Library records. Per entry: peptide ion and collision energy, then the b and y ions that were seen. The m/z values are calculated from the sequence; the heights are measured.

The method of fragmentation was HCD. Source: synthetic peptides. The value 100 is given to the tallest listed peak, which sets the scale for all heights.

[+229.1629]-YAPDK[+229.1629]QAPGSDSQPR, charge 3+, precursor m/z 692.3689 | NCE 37
175.119/14[y1] 272.172/18[y2] 393.234/41[b1] 400.230/3[y3] 464.271/41[b2] 487.262/100[y4]
517.308/18[b5++] 581.337/55[b6++] 616.856/55[b7++] 676.350/52[b4] 689.321/4[y6] 693.893/6[b9++]
700.378/69[y11++] 737.409/6[b10++] 746.343/7[y7] 794.922/63[b11++] 806.418/44[y13++] 838.438/9[b12++]
841.937/35[y14++] 843.396/69[y8] 902.468/16[b13++] 914.433/22[y9] 1042.491/7[y10] 1161.667/4[b6]
1232.704/6[b7]

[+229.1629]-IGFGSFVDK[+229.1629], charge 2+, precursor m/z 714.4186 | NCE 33
343.254/35[b1] 376.276/100[y1] 400.276/14[b2] 491.303/14[y2] 547.344/13[b3] 590.371/8[y3]
604.366/7[b4] 691.398/10[b5] 737.440/8[y4] 824.472/4[y5] 838.466/7[b6] 881.493/11[y6]
937.534/7[b7] 1028.561/5[y7] 1052.561/28[b8] 1085.583/26[y8]

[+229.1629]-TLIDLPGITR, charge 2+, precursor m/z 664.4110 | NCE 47
175.119/56[y1] 272.166/4[y5++] 276.167/11[y2] 331.218/52[b1] 389.251/4[y3] 444.302/46[b2]
446.272/7[y4] 499.306/3[y9++] 543.325/30[y5] 557.386/16[b3] 656.409/84[y6] 672.413/100[b4]
771.436/6[y7] 785.497/16[b5] 882.550/2[b6] 884.520/4[y8] 939.571/7[b7] 997.604/4[y9]

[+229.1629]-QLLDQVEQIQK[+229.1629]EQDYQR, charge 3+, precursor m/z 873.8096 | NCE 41
175.119/51[y1] 303.178/9[y2] 358.229/100[b1] 466.241/85[y3] 471.313/64[b2] 581.268/9[y4]
584.397/33[b3] 598.317/3[y7++] 662.346/2[y8++] 699.424/76[b4] 709.326/14[y5] 718.888/2[y9++]
782.918/2[y10++] 827.482/43[b5] 838.369/9[y6] 847.439/1[y11++] 926.551/11[b6] 961.003/2[y13++]
1055.593/10[b7] 1131.600/1[y16++] 1183.652/5[b8] 1195.627/4[y7] 1296.736/2[b9] 1323.685/3[y8]
1436.770/2[y9] 1564.828/2[y10] 1693.871/2[y11]